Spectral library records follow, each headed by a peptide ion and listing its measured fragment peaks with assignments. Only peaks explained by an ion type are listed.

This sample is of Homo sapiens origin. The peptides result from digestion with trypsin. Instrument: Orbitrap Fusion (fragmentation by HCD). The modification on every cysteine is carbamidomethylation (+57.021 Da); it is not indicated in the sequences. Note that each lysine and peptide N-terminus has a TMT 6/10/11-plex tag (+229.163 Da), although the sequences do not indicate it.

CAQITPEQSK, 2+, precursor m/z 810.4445
200.10 6 int(AQ)
230.17 94 tag ion
355.16 5 int(PEQ)
362.20 25 a1
376.28 23 y1
390.20 40 b1
433.24 11 a2
461.24 33 b2
463.31 24 y2
561.30 19 a3
574.34 7 y3-NH3
589.30 80 b3
674.39 13 a4
702.38 44 b4
720.41 3 y4
775.44 7 a5
785.42 6 b5-H2O
801.93 11 p-NH3²⁺
803.43 43 b5
817.46 100 y5
918.51 33 y6
1029.52 7 b7
1031.59 14 y7
1141.63 3 y8-H2O
1142.62 6 y8-NH3
1157.58 4 b8
1159.65 6 y8
1230.68 10 y9
Certainty: 99%

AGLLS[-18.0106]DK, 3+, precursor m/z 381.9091
167.04 2 int(S[-18.0106]D-H2O)
185.05 3 int(S[-18.0106]D)
230.17 63 tag ion
330.23 24 a2
337.21 1 y4²⁺
358.23 100 b2
376.27 36 y1
443.32 10 a3
471.31 29 b3
491.30 2 y2
560.32 4 y3
584.39 1 b4
673.41 12 y4
768.44 2 b6
786.49 2 y5
Certainty: 90%